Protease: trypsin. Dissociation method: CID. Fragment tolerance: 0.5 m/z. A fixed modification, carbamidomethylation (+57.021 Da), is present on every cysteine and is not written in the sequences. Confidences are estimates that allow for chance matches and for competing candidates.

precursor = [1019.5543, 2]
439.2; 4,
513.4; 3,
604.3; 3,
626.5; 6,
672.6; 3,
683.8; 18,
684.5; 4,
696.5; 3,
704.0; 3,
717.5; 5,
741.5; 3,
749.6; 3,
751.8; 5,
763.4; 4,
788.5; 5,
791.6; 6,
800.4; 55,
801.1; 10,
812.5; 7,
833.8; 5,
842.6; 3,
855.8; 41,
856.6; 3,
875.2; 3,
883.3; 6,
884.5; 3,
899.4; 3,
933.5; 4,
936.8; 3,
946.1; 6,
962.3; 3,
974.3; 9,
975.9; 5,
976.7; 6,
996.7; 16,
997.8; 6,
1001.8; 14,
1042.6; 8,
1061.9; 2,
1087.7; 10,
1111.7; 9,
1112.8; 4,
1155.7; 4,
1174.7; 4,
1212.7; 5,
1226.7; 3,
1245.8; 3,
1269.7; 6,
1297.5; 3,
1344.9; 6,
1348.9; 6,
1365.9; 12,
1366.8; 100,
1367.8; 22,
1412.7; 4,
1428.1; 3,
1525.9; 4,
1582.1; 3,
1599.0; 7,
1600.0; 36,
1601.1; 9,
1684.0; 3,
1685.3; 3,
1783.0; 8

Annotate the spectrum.
513.4 [y5], 626.5 [y6], 812.5 [y7], 996.7 [y9], 1111.7 [y10], 1212.7 [y11], 1269.7 [y12], 1366.8 [y13], 683.8 [y13++], 1600.0 [y15], 800.4 [y15++], 946.1 [y17++], 439.2 [b3], 1042.6 [b9], 1155.7 [b10], 1226.7 [b11], 1412.7 [b12], 1525.9 [b13], 1684.0 [b15], 1783.0 [b16], 1348.9 [y13-H2O], 855.8 [y16-H2O++], 741.5 [a6], 997.8 [y9 isotope], 1112.8 [y10 isotope], 1367.8 [y13 isotope], 1601.1 [y15 isotope]

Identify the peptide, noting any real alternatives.
FYQPK[Label:13C(6)15N(2)]PGTDLAWLSAVTK[Label:13C(6)15N(2)], probability 0.99

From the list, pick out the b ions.
b3, b9, b10, b11, b12, b13, b15 and b16.

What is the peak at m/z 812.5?
It is y7 at m/z 812.5: the last 7 residues (WLSAVTK), charge 1+.